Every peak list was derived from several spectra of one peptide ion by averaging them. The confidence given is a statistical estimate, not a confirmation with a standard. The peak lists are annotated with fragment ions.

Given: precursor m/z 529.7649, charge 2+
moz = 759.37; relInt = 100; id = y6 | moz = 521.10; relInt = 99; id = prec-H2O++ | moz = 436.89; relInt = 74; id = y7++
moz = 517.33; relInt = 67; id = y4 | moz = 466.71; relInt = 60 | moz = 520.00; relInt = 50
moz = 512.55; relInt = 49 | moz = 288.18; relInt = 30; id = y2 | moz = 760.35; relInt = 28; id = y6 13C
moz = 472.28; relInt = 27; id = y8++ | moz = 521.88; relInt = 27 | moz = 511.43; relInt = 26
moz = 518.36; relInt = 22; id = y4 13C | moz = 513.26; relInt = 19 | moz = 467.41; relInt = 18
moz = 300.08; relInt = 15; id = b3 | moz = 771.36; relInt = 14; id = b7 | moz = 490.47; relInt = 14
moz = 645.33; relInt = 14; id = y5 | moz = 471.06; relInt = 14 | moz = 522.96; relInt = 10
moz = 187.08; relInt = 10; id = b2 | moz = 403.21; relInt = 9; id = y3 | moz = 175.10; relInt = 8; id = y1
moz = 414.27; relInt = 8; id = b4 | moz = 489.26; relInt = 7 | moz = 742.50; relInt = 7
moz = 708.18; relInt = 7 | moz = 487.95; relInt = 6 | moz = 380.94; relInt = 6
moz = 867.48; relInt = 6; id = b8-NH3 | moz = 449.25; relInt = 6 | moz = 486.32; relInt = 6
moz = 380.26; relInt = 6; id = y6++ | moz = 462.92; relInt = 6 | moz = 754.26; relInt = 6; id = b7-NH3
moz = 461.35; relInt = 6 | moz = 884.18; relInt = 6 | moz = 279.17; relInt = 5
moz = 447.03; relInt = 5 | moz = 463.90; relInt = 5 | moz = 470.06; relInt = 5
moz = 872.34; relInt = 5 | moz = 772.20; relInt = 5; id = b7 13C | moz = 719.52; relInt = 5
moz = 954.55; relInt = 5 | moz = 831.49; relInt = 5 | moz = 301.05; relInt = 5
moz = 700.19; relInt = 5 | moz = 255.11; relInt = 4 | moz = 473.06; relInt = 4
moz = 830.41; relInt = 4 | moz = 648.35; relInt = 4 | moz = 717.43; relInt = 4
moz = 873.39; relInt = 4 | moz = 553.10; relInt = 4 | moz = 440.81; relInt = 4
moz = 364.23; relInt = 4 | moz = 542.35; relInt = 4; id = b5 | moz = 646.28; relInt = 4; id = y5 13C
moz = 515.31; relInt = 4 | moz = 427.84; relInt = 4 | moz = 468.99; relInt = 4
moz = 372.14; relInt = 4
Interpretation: DAINQNDIR, probability 99%
Modified residues: none
Matched intensity: 55%
Bond coverage: 8 of 8
Residues whose order the peaks leave open: none

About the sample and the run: Sample origin: Plasmodium falciparum. Tandem mass spectra were obtained by CID. The fragment scans are low resolution (about ±0.5 m/z).